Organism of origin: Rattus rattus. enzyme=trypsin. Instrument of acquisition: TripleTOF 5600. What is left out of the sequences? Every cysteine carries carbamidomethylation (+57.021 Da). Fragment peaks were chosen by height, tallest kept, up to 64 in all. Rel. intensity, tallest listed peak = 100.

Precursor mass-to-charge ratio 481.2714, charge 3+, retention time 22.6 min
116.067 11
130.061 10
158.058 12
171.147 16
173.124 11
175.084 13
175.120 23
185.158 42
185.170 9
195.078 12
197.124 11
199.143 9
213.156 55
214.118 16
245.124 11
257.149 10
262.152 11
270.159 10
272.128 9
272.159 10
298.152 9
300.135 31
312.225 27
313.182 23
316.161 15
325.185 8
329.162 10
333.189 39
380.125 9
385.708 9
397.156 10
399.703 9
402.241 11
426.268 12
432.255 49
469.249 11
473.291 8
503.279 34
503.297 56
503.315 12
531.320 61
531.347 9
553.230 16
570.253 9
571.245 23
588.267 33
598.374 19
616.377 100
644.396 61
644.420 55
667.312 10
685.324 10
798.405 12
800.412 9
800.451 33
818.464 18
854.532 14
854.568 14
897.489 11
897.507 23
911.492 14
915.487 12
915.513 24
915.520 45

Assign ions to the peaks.
175.120 y1 +R, 262.152 y2 +S, 333.189 y3 +A, 432.255 y4 +V, 531.320 y5 +V, 644.420 y6 +L, 854.532 y8 +PL, 588.267 b6, 685.324 b7 +P, 798.405 b8 +L, 911.492 b9 +L, 245.124 y2-17, 316.161 y3-17, 570.253 b6-18, 571.245 b6-17, 667.312 b7-18

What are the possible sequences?
VTGSENPLLVVASR
Estimated probability: 0.99

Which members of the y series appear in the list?
y1, y2, y3, y4, y5, y6 and y8.

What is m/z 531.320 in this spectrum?
That peak, m/z 531.320, is y5: the last 5 residues (VVASR), charge 1+.

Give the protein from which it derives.
Low-density lipoprotein receptor-related protein 2 (Lrp2, P98158, Rattus norvegicus), residues 1431 to 1444; the same sequence is also encoded elsewhere (other genes: 1).